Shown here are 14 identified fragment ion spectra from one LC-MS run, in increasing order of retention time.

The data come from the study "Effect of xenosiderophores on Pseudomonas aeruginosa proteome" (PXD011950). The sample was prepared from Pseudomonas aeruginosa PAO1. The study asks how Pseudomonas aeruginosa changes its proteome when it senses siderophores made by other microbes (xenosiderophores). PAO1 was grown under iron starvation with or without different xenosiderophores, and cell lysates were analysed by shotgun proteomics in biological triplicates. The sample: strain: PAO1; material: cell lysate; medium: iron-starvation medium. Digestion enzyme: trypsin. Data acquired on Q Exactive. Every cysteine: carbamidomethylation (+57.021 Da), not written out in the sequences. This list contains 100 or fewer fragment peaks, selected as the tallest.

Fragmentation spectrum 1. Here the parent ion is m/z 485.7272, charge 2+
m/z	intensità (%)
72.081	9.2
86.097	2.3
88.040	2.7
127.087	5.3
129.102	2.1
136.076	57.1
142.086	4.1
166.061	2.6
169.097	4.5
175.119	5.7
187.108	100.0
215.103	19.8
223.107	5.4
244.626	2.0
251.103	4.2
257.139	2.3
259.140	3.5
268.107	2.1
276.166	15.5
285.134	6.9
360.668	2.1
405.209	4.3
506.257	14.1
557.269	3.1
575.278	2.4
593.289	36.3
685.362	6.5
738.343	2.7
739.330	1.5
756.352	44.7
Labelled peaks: a2 = 187.108, imm. Y = 136.076, y6 = 756.352, y5 = 593.289, b2 = 215.103, y2 = 276.166, y4 = 506.257, imm. V = 72.081, y1 = 175.119, int(YS-CO) = 223.107, y3 = 405.209, int(YS) = 251.103, y2-NH3 = 259.140, a1 = 88.040, y6-H2O = 738.343, y5-H2O = 575.278, y4-H2O 2+ = 244.626, y6-NH3 = 739.330
Call: DVYSTETR
Probability correct: 0.99
Modifications: none; Explained intensity: 88%; Protein: NAD-specific glutamate dehydrogenase (gdhB, Q9HZE0); Order not fixed by the main ion series: D1-V2

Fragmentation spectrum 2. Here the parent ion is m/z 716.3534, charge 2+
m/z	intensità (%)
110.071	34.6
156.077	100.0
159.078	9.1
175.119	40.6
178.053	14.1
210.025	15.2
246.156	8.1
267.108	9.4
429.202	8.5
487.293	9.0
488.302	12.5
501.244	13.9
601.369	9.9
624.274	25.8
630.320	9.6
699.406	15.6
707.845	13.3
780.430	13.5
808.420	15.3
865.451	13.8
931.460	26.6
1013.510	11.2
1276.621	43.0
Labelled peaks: y1 = 156.077, b13 = 1276.621, imm. H = 110.071, y10 = 931.460, y7 = 624.274, b7 = 808.420, b4 = 501.244, b8 = 865.451, a7 = 780.430, precursor-NH3 2+ = 707.845, y2-H2O = 267.108
Call: RENTPPIGGPAGEH
Probability correct: 0.90
Modifications: none; Explained intensity: 65%; Protein: ATP-dependent zinc metalloprotease FtsH (ftsH, Q9HV48); Order not fixed by the main ion series: R1-T4, P5-I7, G9-E13

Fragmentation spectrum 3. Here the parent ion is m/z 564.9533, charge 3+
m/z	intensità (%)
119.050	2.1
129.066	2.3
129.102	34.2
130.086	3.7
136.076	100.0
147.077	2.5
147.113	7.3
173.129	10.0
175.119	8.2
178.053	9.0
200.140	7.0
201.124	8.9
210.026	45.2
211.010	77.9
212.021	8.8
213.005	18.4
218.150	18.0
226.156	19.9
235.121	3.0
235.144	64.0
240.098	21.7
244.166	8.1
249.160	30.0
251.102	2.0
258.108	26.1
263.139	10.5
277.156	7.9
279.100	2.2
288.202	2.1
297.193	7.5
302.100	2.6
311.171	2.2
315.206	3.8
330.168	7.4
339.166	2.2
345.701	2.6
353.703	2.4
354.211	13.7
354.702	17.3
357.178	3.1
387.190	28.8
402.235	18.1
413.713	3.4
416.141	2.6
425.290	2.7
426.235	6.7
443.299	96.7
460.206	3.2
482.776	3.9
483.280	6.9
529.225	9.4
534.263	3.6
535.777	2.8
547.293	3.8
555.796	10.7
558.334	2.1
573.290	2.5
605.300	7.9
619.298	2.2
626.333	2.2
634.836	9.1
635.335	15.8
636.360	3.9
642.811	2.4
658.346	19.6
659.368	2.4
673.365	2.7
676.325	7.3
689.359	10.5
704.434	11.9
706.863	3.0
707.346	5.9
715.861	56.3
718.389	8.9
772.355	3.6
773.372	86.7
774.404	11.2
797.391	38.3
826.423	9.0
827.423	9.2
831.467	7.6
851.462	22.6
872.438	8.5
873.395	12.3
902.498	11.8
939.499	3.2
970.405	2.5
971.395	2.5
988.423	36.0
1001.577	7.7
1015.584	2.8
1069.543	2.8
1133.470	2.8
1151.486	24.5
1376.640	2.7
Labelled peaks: imm. Y = 136.076, y4 = 443.299, a2 = 235.144, y13 2+ = 715.861, y14 2+ = 797.391, y1-H2O = 129.102, y12 2+ = 658.346, y2 = 218.150, y8 = 902.498, y7 = 774.404, b2 = 263.139, y2-NH3 = 201.124, int(PKA) = 297.193, y1 = 147.113, y2-H2O = 200.140, y13-NH3 2+ = 707.346, y1-NH3 = 130.086, int(KDTD) = 460.206, int(ENL) = 357.178, y13-H2O 2+ = 706.863, y9 = 1015.584, y4-H2O = 425.290, int(DGEN) = 416.141, int(DGE) = 302.100, y6 = 659.368, int(ENL-H2O) = 339.166, y5 = 558.334
Call: VYDGENLKDTDPKAK
Probability correct: 0.99
Modifications: none; Explained intensity: 40%; Protein: PrkA AAA domain-containing protein (PA0588, Q9I5U9); Order not fixed by the main ion series: G4-N6, P12-K13

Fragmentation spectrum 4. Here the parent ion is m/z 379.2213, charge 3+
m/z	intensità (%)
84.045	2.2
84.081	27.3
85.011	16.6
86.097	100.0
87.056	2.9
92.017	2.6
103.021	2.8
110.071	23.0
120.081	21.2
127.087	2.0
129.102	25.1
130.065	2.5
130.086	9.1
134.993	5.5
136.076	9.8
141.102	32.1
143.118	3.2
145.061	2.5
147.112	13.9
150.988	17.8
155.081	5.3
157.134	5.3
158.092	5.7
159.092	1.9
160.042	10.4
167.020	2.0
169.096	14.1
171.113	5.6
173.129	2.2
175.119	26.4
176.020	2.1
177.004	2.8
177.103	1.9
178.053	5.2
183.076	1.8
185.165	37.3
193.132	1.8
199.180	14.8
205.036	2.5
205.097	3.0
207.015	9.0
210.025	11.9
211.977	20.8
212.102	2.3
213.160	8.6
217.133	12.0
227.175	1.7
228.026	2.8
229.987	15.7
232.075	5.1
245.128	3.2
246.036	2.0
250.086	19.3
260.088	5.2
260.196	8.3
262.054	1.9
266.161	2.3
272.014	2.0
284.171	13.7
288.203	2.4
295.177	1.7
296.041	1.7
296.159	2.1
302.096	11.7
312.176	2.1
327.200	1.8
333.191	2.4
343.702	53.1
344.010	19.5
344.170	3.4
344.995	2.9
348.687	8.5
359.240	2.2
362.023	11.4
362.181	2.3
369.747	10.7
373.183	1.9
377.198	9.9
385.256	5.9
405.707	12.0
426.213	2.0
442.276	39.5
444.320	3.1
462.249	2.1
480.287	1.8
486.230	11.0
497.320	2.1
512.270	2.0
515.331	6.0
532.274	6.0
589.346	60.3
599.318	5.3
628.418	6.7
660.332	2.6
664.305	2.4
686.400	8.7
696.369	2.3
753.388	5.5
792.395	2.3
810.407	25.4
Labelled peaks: imm. L/I = 86.097, a2 = 185.165, imm. K-NH3 = 84.081, y8 = 810.407, y1-H2O = 129.102, imm. H = 110.071, y1 = 147.112, y2 = 284.171, y8 2+ = 405.707, y4 = 486.230, y7 2+ = 377.198, y1-NH3 = 130.086, b2 = 213.160, y6 2+ = 348.687, y7 = 753.388, y5 = 599.318, y6 = 696.369, y8-H2O = 792.395, y2-H2O = 266.161, int(GGP) = 212.102, y9 2+ = 462.249
Call: VLIGGPLSDHK
Probability correct: 0.99
Modifications: none; Explained intensity: 35%; Protein: Pyruvate kinase (pykA, Q9HW72); Order not fixed by the main ion series: V1-L2, S8-D9

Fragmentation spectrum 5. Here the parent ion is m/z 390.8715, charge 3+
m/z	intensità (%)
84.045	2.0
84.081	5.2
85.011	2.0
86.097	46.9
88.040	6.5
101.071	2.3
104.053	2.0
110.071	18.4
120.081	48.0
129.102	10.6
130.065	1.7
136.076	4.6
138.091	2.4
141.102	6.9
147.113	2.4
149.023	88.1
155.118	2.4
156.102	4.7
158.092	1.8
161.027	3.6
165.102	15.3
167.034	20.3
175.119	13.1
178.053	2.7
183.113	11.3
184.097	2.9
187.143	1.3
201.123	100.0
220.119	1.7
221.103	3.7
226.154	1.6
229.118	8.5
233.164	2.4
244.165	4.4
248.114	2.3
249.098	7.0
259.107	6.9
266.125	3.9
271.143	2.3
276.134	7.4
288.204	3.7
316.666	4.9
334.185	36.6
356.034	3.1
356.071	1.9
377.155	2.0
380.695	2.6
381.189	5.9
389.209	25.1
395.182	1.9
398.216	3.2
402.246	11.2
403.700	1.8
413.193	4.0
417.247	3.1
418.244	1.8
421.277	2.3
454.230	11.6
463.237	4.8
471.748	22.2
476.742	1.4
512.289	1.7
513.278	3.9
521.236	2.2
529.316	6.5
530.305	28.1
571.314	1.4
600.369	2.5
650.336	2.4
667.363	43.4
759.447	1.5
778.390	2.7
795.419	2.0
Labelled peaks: a2 = 201.123, imm. F = 120.081, imm. L/I = 86.097, y5 = 667.363, y5 2+ = 334.185, y4 = 530.305, y7 2+ = 471.748, imm. H = 110.071, y1 = 175.119, y3 = 402.246, b2 = 229.118, int(FQ) = 276.134, a1 = 88.040, y7-NH3 2+ = 463.237, int(FQH) = 413.193, y4-NH3 = 513.278, int(QH) = 266.125, y2 = 288.204, y6 2+ = 398.216, y6-NH3 = 778.390, y5-NH3 = 650.336, imm. Q = 101.071, y6 = 795.419, imm. Q-NH3 = 84.045, y1-NH3 = 158.092
Call: DLFQHQNIR
Probability correct: 0.99
Modifications: none; Explained intensity: 58%; Protein: Probable non-ribosomal peptide synthetase (PA2402, Q9I179); Order not fixed by the main ion series: D1-L2

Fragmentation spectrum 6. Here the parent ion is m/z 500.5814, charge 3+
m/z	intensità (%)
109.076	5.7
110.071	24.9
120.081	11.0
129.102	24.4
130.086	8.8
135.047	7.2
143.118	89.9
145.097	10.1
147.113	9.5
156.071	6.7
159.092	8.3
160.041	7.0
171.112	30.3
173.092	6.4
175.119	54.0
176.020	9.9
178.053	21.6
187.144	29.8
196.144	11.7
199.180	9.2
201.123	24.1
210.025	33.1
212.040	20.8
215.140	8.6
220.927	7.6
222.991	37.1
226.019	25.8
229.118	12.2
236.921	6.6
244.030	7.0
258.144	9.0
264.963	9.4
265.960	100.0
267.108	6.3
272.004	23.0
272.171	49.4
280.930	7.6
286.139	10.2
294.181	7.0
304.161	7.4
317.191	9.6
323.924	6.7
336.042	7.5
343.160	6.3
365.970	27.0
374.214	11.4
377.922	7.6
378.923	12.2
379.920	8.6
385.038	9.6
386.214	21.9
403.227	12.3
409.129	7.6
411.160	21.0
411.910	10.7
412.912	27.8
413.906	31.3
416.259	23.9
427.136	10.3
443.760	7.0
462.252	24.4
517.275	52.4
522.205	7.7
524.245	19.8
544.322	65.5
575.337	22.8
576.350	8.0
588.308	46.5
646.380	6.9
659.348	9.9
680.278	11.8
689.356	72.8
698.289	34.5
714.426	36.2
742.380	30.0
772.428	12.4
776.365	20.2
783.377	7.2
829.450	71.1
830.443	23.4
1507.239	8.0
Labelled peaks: y6 = 689.356, y1 = 175.119, y4 = 517.275, y5 = 588.308, b6 = 698.289, imm. H = 110.071, y3 = 403.227, b6-H2O = 680.278, b3 = 427.136, b4-H2O = 522.205, b3-H2O = 409.129, y2 = 304.161, b2 = 267.108, int(NVE) = 343.160
Call: EHCITGITANVER
Probability correct: 0.99
Modifications: only the fixed ones; Explained intensity: 21%; Protein: Aspartate ammonia-lyase (aspA, Q9HTD7); Order not fixed by the main ion series: E1-H2, I4-G6

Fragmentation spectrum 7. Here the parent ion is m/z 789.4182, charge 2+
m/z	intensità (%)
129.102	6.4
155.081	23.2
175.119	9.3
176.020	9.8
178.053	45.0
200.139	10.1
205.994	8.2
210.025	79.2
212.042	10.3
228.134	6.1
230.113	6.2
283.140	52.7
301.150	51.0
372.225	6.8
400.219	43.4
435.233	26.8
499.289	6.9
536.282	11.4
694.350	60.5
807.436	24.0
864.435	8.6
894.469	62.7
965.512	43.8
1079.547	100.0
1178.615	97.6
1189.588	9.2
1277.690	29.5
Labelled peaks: y10 = 1079.547, y11 = 1178.615, y8 = 894.469, y6 = 694.350, b3-H2O = 283.140, b3 = 301.150, y9 = 965.512, b4 = 400.219, y12 = 1277.690, y3 = 435.233, y7 = 807.436, b2-H2O = 155.081, y4 = 536.282, int(QV-CO) = 200.139, y1 = 175.119, b5 = 499.289, a4 = 372.225, int(TQ) = 230.113, int(QV) = 228.134
Call: ATQVVNASLGTTPYR
Probability correct: 0.99
Modifications: none; Explained intensity: 79%; Protein: Peroxiredoxin (PA1203, Q9I4D5); Order not fixed by the main ion series: A1-Q3, G10-T11, P13-Y14

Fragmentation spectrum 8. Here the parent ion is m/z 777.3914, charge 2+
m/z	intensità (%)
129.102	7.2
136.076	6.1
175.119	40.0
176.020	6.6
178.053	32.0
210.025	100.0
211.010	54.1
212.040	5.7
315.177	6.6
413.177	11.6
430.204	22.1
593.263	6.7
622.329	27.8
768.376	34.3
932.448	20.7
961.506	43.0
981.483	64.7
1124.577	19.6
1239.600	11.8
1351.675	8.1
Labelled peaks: y8 = 961.506, y1 = 175.119, precursor-H2O 2+ = 768.376, y5 = 622.329, b4 = 430.204, b8 = 932.448, y9 = 1124.577, y10 = 1239.600, b4-NH3 = 413.177, b5 = 593.263, b3 = 315.177, imm. Y = 136.076
Call: SARDYPLEQGYVR
Probability correct: 0.90
Modifications: none; Explained intensity: 47%; Protein: PvdL (pvdL, Q9I157); Order not fixed by the main ion series: S1-R3, P6-E8, Q9-V12

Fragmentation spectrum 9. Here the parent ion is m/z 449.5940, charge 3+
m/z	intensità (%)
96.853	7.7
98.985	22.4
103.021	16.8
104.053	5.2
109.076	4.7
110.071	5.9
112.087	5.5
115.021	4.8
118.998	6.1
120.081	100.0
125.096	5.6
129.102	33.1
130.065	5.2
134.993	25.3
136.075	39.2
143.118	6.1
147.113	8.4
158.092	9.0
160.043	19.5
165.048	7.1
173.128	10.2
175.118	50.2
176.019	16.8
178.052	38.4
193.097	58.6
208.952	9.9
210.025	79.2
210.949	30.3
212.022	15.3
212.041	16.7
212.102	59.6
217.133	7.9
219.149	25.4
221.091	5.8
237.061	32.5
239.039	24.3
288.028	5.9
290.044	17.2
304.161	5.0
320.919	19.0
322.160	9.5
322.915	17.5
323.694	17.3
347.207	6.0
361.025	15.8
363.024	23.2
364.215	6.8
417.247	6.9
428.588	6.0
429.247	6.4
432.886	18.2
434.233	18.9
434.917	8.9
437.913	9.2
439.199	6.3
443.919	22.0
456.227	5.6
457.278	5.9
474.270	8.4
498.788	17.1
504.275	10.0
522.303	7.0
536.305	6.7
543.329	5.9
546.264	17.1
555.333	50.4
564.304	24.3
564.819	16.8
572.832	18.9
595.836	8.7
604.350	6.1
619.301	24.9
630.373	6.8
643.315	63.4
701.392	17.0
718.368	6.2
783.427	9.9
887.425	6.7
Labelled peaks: a2 = 193.097, y10-NH3 2+ = 555.333, y1 = 175.118, imm. Y = 136.075, precursor-NH3 3+ = 443.919, y4 = 434.233, b5 2+ = 323.694, y9-NH3 2+ = 498.788, y7 = 701.392, b7-NH3 = 783.427, y1-NH3 = 158.092, b10 2+ = 536.305, y8 2+ = 429.247, y6 = 604.350, y3 = 347.207, b8 2+ = 457.278, b2 = 221.091, imm. R-NH3 = 112.087
Call: GYLRRPGLSATR
Probability correct: 0.99
Modifications: none; Explained intensity: 25%; Protein: Pyoverdine synthetase D (pvdD, Q9I182); Order not fixed by the main ion series: G1-Y2, L3-R4, G7-L8

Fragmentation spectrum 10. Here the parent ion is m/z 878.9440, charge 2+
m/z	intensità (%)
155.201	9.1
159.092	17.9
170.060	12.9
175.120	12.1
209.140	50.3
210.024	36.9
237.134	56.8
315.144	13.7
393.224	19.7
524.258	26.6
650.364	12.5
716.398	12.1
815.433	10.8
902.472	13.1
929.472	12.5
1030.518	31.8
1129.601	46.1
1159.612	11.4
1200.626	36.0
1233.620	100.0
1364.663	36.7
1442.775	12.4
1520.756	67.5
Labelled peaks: y12 = 1233.620, y15 = 1520.756, b2 = 237.134, a2 = 209.140, y13 = 1364.663, b5 = 524.258, b4 = 393.224, y1 = 175.120
Call: HVGVMPSQGAAALSEFR
Probability correct: 0.90
Modifications: none; Explained intensity: 56%; Protein: UDP-N-acetylmuramate--L-alanyl-gamma-D-glutamyl-meso-2,6-diaminoheptandioate ligase (mpl, Q9HX07); Order not fixed by the main ion series: H1-V2, G3-V4, P6-F16

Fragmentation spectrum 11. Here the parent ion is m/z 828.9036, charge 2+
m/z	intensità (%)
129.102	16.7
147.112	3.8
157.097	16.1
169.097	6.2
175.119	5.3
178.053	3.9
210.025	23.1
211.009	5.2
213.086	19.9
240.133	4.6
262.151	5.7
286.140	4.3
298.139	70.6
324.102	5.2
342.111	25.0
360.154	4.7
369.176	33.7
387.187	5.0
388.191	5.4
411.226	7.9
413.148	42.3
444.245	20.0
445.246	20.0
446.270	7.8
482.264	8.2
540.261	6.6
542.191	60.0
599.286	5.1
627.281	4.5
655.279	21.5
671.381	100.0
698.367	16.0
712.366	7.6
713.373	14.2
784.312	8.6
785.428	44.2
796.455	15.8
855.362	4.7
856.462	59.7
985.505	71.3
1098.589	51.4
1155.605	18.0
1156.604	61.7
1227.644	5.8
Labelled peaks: y7 = 671.381, y10 = 985.505, int(PAE) = 298.139, y9 = 856.462, y11 = 1098.589, y8 = 785.428, y14 2+ = 698.367, int(PAEL) = 411.226, y4 = 446.270, y12 = 1227.644, y2 = 262.151, y1 = 175.119
Call: CTPAELEANPGAALSR
Probability correct: 0.99
Modifications: only the fixed ones; Explained intensity: 47%; Protein: Aspartate--tRNA(Asp/Asn) ligase (aspS, Q51422); Order not fixed by the main ion series: C1-T2, P3-A4, P10-A12, A13-L14
Likely also present: GVETIPFDPAALPAEK [z=2] - y1 = 147.112, b2 = 157.097, b3 = 286.140, b4 = 387.187, y4 = 444.245, y8 = 796.455, y11 = 1155.605

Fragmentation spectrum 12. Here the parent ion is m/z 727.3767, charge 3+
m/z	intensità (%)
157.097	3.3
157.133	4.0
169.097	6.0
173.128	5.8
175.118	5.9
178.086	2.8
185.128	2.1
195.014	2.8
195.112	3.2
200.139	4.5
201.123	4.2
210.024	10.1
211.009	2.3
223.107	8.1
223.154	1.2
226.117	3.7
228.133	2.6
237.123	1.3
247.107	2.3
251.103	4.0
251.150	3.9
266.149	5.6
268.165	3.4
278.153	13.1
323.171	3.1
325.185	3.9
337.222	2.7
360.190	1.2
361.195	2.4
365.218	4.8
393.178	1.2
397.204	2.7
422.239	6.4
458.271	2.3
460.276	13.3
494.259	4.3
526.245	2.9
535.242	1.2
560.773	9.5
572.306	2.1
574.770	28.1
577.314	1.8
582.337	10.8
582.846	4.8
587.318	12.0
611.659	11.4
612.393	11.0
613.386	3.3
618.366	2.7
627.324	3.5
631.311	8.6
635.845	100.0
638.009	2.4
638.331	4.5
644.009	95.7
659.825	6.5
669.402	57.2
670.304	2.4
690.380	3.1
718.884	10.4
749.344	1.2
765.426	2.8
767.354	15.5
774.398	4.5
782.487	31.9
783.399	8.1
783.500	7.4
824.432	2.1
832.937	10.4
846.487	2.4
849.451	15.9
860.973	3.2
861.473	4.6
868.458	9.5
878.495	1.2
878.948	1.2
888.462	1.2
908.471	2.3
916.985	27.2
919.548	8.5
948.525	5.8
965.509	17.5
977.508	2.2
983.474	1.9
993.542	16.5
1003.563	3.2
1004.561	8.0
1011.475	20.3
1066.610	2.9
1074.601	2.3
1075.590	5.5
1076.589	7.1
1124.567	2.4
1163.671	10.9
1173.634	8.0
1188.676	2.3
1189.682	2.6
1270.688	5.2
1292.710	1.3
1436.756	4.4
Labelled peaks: y18 3+ = 644.009, y6 = 669.402, y7 = 782.487, y17 2+ = 916.985, y18 2+ = 965.509, y8 2+ = 460.276, y17 3+ = 611.659, y10 = 1163.671, y10 2+ = 582.337, y15 2+ = 832.937, y13 2+ = 718.884, y16 2+ = 868.458, y8 = 919.548, a2 = 223.107, y14 2+ = 783.399, y1 = 175.118, int(PPA) = 266.149, int(PPAV) = 365.218, y14-H2O 2+ = 774.398, y13 = 1436.756, int(PPAVE) = 494.259, b2 = 251.103, int(PIN) = 325.185, int(PAV) = 268.165, y12 2+ = 690.380, y9 = 1066.610, int(PAVE) = 397.204, y17-NH3 2+ = 908.471, y15-NH3 2+ = 824.432, y11 = 1292.710
Call: YSPPAVEGSEPFHLGPINLR
Probability correct: 0.99
Modifications: none; Explained intensity: 46%; Protein: Pyoverdine biosynthesis protein PvdE (pvdE, Q9I183); Order not fixed by the main ion series: Y1-S2, G15-L19

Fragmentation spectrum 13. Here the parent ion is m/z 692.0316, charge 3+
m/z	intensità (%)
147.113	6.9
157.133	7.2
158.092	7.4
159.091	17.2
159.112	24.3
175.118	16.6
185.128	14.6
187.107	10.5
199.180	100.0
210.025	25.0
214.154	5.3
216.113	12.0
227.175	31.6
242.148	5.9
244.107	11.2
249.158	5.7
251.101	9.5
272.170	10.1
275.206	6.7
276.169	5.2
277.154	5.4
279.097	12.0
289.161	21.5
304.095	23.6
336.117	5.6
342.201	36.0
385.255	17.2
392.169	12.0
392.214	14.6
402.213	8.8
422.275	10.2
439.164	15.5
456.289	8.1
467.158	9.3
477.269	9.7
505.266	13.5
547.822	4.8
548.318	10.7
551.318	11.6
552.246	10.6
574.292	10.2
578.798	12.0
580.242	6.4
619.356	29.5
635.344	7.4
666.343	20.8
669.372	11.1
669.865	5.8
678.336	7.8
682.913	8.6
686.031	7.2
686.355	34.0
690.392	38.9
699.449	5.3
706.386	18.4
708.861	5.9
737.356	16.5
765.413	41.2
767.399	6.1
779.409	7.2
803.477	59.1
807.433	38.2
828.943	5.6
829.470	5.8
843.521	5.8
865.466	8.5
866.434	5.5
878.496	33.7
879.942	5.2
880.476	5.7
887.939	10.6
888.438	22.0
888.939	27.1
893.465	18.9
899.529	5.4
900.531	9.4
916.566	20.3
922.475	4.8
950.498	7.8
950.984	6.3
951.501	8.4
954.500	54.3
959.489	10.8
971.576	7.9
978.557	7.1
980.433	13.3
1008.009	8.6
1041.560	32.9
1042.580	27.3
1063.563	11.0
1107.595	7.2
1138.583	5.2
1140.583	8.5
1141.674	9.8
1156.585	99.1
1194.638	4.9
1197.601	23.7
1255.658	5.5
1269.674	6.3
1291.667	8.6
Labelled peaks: b7-H2O = 765.413, precursor-NH3 3+ = 686.355, y3 = 289.161, b16 2+ = 893.465, y1 = 175.118, y7 = 737.356, b7 2+ = 392.214, y9 = 980.433, b12 2+ = 669.372, y18 2+ = 959.489, y6 = 574.292, y12 = 1291.667, b8-NH3 = 865.466, y1-NH3 = 158.092, b14 2+ = 779.409, precursor-H2O 3+ = 686.031, b9-NH3 = 978.557, y18-NH3 2+ = 950.984, b15 2+ = 828.943, b10 2+ = 547.822
Call: RANAVRDVLVNEYGVEGGR
Probability correct: 0.99
Modifications: none; Explained intensity: 17%; Protein: Outer membrane porin F (oprF, P13794); Order not fixed by the main ion series: A2-D7, V8-V10, N11-E12

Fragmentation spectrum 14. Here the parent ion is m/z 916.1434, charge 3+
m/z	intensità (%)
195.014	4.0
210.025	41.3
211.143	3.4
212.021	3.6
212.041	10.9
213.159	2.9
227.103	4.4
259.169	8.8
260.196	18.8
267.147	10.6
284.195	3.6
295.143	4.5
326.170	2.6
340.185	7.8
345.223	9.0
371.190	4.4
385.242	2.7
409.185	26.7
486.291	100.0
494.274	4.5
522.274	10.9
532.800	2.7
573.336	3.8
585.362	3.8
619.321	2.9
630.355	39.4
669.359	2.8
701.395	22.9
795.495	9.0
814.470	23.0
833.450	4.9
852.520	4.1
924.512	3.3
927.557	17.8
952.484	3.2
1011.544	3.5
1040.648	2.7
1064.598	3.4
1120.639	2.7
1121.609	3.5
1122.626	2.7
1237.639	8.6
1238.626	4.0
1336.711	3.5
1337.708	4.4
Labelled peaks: y4 = 486.291, b3 = 409.185, y2 = 260.196, b4 = 522.274, a2 = 267.147, y7 = 795.495, int(PEL) = 340.185, b7 = 833.450, b2 = 295.143, a4 = 494.274, int(PE) = 227.103, y8 = 852.520, y5 = 585.362, int(LP) = 211.143, int(LV) = 213.159, b5 = 619.321, y11 = 1120.639, int(VPE) = 326.170
Call: FFNLPTILTTSFEDGPNGPLVPELK
Probability correct: 0.90
Modifications: none; Explained intensity: 48%; Protein: Probable hydrolase (PA1202, Q9I4D6); Order not fixed by the main ion series: T6-I7, L8-D14, G15-N17, P19-L20, P22-E23, L24-K25